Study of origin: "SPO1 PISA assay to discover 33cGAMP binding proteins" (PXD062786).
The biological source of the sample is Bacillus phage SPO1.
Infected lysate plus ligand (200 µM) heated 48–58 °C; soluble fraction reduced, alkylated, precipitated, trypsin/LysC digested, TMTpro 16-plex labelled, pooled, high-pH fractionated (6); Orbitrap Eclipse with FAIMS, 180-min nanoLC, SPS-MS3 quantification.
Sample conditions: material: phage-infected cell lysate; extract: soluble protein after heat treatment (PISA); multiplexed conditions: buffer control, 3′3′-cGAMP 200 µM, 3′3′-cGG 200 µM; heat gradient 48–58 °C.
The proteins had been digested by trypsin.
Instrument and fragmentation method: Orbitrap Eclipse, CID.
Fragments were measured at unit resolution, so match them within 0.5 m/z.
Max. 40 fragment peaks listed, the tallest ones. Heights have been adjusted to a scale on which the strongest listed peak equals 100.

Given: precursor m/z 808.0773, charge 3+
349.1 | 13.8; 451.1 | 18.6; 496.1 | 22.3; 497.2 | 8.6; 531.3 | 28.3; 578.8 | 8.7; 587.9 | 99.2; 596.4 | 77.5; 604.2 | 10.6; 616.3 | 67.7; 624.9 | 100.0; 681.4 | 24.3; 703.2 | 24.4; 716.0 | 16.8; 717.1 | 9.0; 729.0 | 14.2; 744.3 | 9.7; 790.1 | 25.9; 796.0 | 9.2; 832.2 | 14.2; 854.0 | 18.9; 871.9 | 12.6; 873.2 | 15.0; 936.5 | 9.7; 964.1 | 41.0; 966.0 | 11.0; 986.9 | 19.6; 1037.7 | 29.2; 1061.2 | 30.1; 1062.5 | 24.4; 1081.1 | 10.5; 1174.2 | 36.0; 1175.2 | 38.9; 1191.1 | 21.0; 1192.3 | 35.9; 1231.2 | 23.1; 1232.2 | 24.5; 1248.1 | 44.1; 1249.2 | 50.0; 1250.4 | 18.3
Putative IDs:
- [TMTpro]-VSIVEGGDIGPQYSGYFSSR 99%
Mods: a TMTpro tag on the N-terminus | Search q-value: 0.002 | Residues whose order the peaks leave open: V1-I3, G6-D8, P11-Q12, Y13-S14, G15-Y16, S19-R20
Fragment matches:
- 349.1: y3
- 496.1: y4
- 497.2: y4 isotope
- 596.4: y10++
- 604.2: b3
- 616.3: b10++
- 624.9: y11++
- 681.4: y12++
- 703.2: b4
- 716.0: y6
- 717.1: y6 isotope
- 729.0: b12++
- 796.0: y15++
- 832.2: b5
- 854.0: b14++
- 873.2: b15-H2O++
- 964.1: b16++
- 966.0: y8
- 1037.7: b17++
- 1061.2: b8
- 1081.1: b18++
- 1174.2: b9
- 1191.1: y10
- 1248.1: y11